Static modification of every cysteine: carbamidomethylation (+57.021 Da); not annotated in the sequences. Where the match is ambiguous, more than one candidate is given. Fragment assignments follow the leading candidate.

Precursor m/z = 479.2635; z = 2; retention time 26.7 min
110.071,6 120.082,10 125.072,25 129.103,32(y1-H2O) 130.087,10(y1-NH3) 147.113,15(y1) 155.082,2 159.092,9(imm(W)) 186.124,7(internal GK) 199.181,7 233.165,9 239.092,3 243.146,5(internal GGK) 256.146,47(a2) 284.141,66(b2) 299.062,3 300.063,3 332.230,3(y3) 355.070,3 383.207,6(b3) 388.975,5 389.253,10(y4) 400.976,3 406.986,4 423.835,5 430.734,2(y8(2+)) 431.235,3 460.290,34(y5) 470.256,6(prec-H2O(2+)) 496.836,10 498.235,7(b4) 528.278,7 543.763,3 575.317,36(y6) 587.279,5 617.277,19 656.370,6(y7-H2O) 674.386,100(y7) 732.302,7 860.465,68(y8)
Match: PWVDAGGKK
Reliability: high, 99%
Mass error: +4.7 ppm
Intensity explained: 77%
Cleavages seen: 7 of 8
From protein: Protein ripply2 (RIPPLY2, Q5TAB7)
Measured neutral mass: 956.512 Da

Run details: Material from Homo sapiens was analysed. Protease used: trypsin. The experiment used HCD for fragmentation.